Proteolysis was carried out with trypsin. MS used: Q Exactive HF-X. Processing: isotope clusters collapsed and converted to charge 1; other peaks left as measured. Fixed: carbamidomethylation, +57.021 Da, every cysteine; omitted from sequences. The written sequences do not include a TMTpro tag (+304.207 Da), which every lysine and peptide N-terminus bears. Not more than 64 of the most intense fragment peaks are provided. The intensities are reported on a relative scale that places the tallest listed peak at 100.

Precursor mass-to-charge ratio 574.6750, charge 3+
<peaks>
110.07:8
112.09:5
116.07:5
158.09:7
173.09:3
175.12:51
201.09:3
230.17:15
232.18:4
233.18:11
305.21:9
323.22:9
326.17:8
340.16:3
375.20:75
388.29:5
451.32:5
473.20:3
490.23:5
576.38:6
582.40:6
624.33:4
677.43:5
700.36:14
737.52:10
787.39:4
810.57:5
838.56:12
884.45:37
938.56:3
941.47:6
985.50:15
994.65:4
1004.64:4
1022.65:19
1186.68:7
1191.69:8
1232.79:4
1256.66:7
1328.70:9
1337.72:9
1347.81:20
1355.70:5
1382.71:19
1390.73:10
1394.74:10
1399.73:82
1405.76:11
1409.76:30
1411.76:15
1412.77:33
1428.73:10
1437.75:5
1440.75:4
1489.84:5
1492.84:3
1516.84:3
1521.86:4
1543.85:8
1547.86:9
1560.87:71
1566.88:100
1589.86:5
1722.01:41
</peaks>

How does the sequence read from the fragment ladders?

The neutral mass is 1721.003 Da for the 3+ precursor at m/z 574.6750.

Here is the y series, read from the C-terminus and starting from water plus a proton (19.018):
y1 175.12: +156.10 = R
y3 375.20: +200.08 = a gap that fits A + E (order open)
y4 490.23: +115.03 = D
y6 700.36: +210.13 = a gap that fits L/I + P (order open)
y7 787.39: +87.03 = S
y8 884.45: +97.06 = P
y9 985.50: +101.05 = T
Last y -> MH+ (whole peptide): 736.51 = K(+304.21) with the terminal +304.21

b ions, from the N-terminus, starting at a proton (1.007):
b1 737.52: +736.51 = K(+304.21) with the terminal +304.21
b2 838.56: +101.04 = T
b4 1022.65: +184.09 = a gap that fits P + S (order open)
b6 1232.79: +210.14 = a gap that fits L/I + P (order open)
b7 1347.81: +115.02 = D
Beyond the last b ion, up to the whole peptide (MH+, less water): 356.19 = an unresolved gap

Partial sequence: KTPS[210.14]D[200.08]R.

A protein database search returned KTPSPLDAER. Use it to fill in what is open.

The gap of 210.14 is PL, calculated 210.137.
The gap of 200.08 is AE, calculated 200.080.
Whole peptide: calculated 1720.997 Da, measured 1721.003.

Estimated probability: 0.99
Fragment annotation: 175.12 (y1); 375.20 (y3); 490.23 (y4); 700.36 (y6); 787.39 (y7); 884.45 (y8); 985.50 (y9); 737.52 (b1); 838.56 (b2); 1022.65 (b4); 1232.79 (b6); 1347.81 (b7); 158.09 (y1-NH3); 473.20 (y4-NH3); 1004.64 (b4-H2O); 810.57 (a2); 994.65 (a4); 1722.01 (parent); 326.17 (int(PLD)); 112.09 (imm(R-NH3)); 305.21 (tag ion)